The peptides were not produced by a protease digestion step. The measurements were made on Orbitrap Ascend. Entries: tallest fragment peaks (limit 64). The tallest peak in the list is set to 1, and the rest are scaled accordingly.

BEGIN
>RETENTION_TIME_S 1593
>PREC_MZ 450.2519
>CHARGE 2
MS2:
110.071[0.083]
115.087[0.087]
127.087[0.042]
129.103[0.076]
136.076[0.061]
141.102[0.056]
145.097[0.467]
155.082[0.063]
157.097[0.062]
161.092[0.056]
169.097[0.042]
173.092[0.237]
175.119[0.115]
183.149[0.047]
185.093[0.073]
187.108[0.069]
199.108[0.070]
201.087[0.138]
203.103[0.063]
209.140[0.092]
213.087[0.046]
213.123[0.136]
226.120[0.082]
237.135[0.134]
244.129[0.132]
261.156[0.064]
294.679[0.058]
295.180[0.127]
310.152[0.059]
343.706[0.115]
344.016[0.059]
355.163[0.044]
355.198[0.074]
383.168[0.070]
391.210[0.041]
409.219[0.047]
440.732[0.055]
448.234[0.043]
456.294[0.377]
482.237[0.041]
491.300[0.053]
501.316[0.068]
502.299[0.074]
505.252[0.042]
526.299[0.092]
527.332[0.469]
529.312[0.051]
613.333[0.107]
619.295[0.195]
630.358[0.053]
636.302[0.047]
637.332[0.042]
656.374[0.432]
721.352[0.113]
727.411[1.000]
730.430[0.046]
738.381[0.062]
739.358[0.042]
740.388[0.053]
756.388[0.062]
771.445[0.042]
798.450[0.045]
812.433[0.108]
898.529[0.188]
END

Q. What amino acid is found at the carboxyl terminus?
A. R (arginine).

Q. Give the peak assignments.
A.
mz,ion
175.119,y1 +R
456.294,y4 +PLA
527.332,y5 +A
656.374,y6 +E
727.411,y7 +A
798.450,y8 +A
173.092,b2 +TA
244.129,b3 +A
391.210,y8-NH3 2+
155.082,b2-H2O
226.120,b3-H2O
355.163,b4-H2O
145.097,a2
141.102,AP-CO internal
169.097,AP internal
201.087,AE internal

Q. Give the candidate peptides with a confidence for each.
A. TAAEAPLAR (near certain)

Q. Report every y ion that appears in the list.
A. y1, y4, y5, y6, y7 and y8.

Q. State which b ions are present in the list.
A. b2 and b3.